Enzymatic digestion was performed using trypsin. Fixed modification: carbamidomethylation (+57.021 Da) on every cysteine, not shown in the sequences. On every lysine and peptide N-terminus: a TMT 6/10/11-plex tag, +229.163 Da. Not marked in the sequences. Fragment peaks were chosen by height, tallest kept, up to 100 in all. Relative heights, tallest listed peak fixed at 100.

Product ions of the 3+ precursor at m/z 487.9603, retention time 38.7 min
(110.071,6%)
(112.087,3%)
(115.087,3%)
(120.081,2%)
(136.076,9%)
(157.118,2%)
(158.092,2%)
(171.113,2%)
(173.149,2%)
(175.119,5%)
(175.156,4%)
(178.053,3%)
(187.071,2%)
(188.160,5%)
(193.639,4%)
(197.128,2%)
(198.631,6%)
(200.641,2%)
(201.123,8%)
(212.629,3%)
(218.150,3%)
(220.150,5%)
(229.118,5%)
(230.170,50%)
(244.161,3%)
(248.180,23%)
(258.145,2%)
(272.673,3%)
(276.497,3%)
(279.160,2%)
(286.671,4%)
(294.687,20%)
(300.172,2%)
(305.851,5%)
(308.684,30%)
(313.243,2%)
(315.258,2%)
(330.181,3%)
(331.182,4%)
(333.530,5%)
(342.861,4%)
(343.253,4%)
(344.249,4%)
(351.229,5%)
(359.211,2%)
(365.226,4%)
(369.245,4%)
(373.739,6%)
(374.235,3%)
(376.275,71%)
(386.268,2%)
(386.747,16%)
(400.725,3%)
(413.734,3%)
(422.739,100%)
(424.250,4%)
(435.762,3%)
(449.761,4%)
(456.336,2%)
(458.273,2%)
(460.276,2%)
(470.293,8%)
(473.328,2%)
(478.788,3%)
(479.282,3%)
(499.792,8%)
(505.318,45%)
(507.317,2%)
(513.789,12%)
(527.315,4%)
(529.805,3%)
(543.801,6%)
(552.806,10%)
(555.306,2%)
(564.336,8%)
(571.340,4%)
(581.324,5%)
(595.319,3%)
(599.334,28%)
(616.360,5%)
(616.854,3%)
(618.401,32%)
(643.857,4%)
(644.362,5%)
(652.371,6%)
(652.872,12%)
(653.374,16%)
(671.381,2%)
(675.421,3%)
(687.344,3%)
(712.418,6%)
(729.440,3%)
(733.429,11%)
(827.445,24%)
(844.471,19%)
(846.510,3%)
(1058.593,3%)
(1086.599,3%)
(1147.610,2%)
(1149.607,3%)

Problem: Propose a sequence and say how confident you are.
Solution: {"RTELDIEK": "firm, 99%"}

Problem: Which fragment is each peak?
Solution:
  112.087 immonium R-NH3
  193.639 b1^2+
  201.123 internal LD-CO
  229.118 internal LD
  230.170 intact tag
  244.161 b2^2+
  300.172 b3-NH3^2+
  308.684 b3^2+
  365.226 b4^2+
  376.275 y1
  386.268 b1
  413.734 b5-H2O^2+
  422.739 b5^2+
  470.293 b2-NH3
  479.282 b6^2+
  505.318 y2
  529.805 y7-H2O^2+
  543.801 b7^2+
  599.334 b3-NH3
  616.360 b3
  618.401 y3
  712.418 b4-NH3
  729.440 b4
  733.429 y4
  827.445 b5-NH3
  844.471 b5
  846.510 y5
  1058.593 y7-H2O
  1086.599 b7

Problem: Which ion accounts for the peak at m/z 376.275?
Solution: m/z 376.275 is due to y1, that is, the last residue (K), charge 1+.

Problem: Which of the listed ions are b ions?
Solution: b1, b2, b3, b4, b5, b6 and b7.

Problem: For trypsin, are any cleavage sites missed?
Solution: 1 missed, following R1.

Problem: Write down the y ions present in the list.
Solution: y1, y2, y3, y4 and y5.